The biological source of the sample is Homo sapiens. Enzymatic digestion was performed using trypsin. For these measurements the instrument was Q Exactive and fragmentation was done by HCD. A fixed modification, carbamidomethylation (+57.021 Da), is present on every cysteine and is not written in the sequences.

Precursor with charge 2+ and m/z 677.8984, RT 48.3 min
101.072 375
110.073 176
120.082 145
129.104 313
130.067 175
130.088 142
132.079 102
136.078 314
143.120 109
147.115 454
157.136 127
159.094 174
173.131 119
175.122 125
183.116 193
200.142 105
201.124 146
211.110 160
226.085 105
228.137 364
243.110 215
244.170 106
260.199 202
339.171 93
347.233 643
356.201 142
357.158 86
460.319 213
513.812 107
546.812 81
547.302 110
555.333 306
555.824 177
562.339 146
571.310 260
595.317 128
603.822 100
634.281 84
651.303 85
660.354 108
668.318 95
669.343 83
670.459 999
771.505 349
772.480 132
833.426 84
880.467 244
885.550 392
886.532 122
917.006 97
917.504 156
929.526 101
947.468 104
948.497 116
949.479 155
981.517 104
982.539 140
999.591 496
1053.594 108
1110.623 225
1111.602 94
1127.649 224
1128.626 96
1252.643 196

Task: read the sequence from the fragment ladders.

Precursor m/z 677.8984 at 2+ works out to 1353.782 Da neutral mass.

y ladder from the C-terminus, baseline water + proton = 19.018:
y1 147.115: +128.097 = K
y2 260.199: +113.084 = L/I
y3 347.233: +87.034 = S
y4 460.319: +113.086 = L/I
y6 670.459: +210.140 = a gap that fits L/I + P (order open)
y7 771.505: +101.046 = T
y8 885.550: +114.045 = N
y9 999.591: +114.041 = N
y10 1127.649: +128.058 = Q
Last y ion to whole peptide (MH+): 227.14 = a gap that fits A + R, or L/I + N, or Q + V (order open)

For the b series, read from the N-terminus and start from a proton (1.007):
b2 228.137: +227.130 = a gap that fits A + R, or L/I + N, or Q + V (order open)
b3 356.201: +128.064 = Q

Putting the steps together: [gap 227.130]QNNT[gap 210.140]LSLK. This is not a full sequence. L stands for leucine or isoleucine, which have the same mass.

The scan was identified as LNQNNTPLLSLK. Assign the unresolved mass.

227.130: LN, 227.127 by calculation
210.140: PL, 210.137 by calculation
Its calculated mass is 1353.762 Da, and the precursor gives 1353.782.

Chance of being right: 99%
Peak labels: 101.07 [Imm-Q], 129.10 [y1-H2O+], 130.09 [y1-NH3+], 147.12 [y1+], 173.13 [int LS-CO], 183.12 [int LS-H2O], 200.14 [a2+], 201.12 [int LS], 211.11 [b2-NH3+], 228.14 [b2+], 243.11 [int NQ], 260.20 [y2+], 339.17 [b3-NH3+], 347.23 [y3+], 356.20 [b3+], 357.16 [int NQN], 460.32 [y4+], 555.33 [y10-H2O++], 555.82 [y10-NH3++], 670.46 [y6+], 771.51 [y7+], 885.55 [y8+], 999.59 [y9+], 1110.62 [y10-NH3+], 1127.65 [y10+]